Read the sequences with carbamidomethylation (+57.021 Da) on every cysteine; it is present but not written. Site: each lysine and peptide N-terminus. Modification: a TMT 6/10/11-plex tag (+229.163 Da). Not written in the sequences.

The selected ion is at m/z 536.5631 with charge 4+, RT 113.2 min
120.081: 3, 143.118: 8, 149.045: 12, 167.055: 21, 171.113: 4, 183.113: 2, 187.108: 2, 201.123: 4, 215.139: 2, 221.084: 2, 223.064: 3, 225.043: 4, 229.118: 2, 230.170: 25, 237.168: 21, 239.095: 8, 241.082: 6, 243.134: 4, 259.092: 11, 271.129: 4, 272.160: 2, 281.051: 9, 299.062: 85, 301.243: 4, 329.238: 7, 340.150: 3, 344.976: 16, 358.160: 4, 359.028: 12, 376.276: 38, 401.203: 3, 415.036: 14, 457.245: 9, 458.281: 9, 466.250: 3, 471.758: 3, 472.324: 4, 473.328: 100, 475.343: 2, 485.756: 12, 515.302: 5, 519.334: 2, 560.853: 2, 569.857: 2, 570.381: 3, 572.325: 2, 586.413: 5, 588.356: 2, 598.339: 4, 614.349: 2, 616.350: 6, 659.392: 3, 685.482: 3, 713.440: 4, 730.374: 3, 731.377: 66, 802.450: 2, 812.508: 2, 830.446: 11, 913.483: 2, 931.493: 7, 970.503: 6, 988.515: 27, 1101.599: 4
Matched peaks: 376.276 y1 | 473.328 y2 | 237.168 y2(2+) | 586.413 y3 | 685.482 y4 | 329.238 b1 | 458.281 b2 | 515.302 b3 | 616.350 b4 | 731.377 b5 | 830.446 b6 | 931.493 b7 | 988.515 b8 | 1101.599 b9 | 598.339 b4-H2O | 913.483 b7-H2O | 970.503 b8-H2O | 301.243 a1 | 588.356 a4 | 802.450 a6 | 143.118 int GI-CO | 171.113 int GI | 183.113 int VT-H2O | 201.123 int VT | 215.139 int IE-CO | 229.118 int EV | 241.082 int EE-H2O | 243.134 int IE | 259.092 int EE | 272.160 int TGI | 340.150 int EEV-H2O | 358.160 int EEV | 401.203 int TGIE | 230.170 intact tag
Possible identities:
1) VEGTDVTGIEEVVIPK: almost certain
Mods: only the fixed ones; Formula: C90[13C]8H165N19[15N]2O31; Calculated mass: 2142.2189 Da; Matched intensity: 62%; Cleavages seen: 13 of 15; From protein: Small ribosomal subunit protein mS39 (PTCD3, Q96EY7); Measured neutral mass: 2142.223 Da; Order not shown by the fragments: E10-V12

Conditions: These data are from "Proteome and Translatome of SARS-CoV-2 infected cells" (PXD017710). Source species: Homo sapiens. The sample: run type: fraction series; material: cells; fraction: 3. Cleaved with trypsin. Setup: Q Exactive HF, HCD.